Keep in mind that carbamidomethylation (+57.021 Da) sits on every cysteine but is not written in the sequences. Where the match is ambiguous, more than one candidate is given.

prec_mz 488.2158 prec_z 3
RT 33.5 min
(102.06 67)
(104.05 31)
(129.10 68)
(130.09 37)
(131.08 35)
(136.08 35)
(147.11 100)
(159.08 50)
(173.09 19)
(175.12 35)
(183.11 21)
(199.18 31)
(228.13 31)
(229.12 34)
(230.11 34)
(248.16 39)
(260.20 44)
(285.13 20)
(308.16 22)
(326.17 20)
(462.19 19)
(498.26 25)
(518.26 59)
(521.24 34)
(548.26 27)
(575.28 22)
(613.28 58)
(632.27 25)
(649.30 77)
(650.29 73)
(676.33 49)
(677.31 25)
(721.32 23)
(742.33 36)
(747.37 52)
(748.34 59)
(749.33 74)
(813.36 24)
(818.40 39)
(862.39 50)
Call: KGDYGEAEDSYTK
Reliability: 99%
Chemical formula: C62H91N15O26 | Share of listed intensity explained: 40% | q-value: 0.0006 | From protein: Tetratricopeptide repeat protein 1 (TTC1, A0A8V0Y9P6) | Location: 190-202 | Precursor neutral mass: 1461.626 Da | Order not fixed by the main ion series: K1-G5, S10-Y11
Peak assignments: 147.11: y1, 650.29: b6, 129.10: y1-H2O, 102.06: imm(E), 613.28: y5, 248.16: y2, 130.09: y1-NH3, 742.33: y6, 136.08: imm(Y), 521.24: b5, 498.26: y4, 632.27: b6-H2O, 813.36: y7, 721.32: b7

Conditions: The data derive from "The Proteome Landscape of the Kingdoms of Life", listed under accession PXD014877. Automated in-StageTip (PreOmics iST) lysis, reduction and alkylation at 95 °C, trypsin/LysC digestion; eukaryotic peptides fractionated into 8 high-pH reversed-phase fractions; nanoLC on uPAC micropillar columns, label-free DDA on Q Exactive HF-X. The enzyme used for digestion was trypsin. The experiment used HCD for fragmentation.